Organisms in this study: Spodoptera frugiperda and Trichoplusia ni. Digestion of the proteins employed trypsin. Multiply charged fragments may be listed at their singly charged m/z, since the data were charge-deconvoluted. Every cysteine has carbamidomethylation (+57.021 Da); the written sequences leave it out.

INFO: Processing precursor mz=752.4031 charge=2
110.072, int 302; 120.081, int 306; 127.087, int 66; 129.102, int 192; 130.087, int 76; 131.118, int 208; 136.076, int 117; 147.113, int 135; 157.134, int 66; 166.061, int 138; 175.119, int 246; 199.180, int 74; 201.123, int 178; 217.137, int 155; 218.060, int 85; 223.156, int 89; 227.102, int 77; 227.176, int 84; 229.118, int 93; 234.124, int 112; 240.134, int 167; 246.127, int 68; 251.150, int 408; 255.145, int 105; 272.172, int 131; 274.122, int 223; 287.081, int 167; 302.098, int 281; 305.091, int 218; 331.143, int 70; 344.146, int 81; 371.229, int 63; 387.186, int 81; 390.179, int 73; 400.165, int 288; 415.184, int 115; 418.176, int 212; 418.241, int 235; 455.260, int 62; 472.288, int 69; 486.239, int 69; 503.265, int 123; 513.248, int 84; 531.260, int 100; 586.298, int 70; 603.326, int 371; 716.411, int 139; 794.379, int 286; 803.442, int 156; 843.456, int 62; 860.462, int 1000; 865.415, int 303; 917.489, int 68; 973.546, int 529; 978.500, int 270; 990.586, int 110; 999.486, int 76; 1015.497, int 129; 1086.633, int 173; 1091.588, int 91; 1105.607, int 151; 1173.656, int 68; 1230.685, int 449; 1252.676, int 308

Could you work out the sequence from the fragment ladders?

A neutral mass of 1502.792 Da follows from the precursor at m/z 752.4031 with charge 2+.

Start at 19.018 (water plus a proton) and follow the y series from the C-terminus:
y1 175.119: +156.101 = R
y2 272.172: +97.053 = P
y(n) 603.326: +331.154 = a gap of unknown composition
y(n) 716.411: +113.085 = L/I
y(n) 803.442: +87.031 = S
y(n) 860.462: +57.020 = G
y(n) 973.546: +113.084 = L/I
y(n) 1086.633: +113.087 = L/I
y(n) 1173.656: +87.023 = S
y(n) 1230.685: +57.029 = G
How far from the last y ion to MH+? 273.11 = tentatively C(+57.02) + L/I, or S + W, order unknown

b ions, from the N-terminus, starting at a proton (1.007):
b2 274.122: +273.115 = tentatively C(+57.02) + L/I, or S + W, order unknown
b3 331.143: +57.021 = G
b4 418.176: +87.033 = S
b5 531.260: +113.084 = L/I

Combined: [gap 273.115]GSLLGSL[gap 331.154]PR. These steps give only the mass of each gap. Read L as L or I.

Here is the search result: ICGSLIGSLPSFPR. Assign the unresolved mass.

273.115 = IC[+57.0215] (calculated 273.115)
331.154 = PSF (calculated 331.153)
Whole peptide: calculated 1502.792 Da, measured 1502.792.

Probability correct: 0.99
Ions assigned: 120.08: immonium F | 175.12: y1 | 199.18: internal LI-CO | 201.12: internal SL | 218.06: internal CG | 227.18: internal LI | 246.13: a2 | 255.15: y2-NH3 | 272.17: y2 | 274.12: b2 | 287.08: internal CGS-H2O | 305.09: internal CGS | 331.14: b3 | 371.23: internal GSLI | 390.18: a4 | 400.17: b4-H2O | 418.18: b4 | 503.27: a5 | 513.25: b5-H2O | 531.26: b5 | 586.30: y5-NH3 | 603.33: y5 | 716.41: y6 | 803.44: y7 | 860.46: y8 | 973.55: y9 | 1086.63: y10 | 1173.66: y11 | 1230.69: y12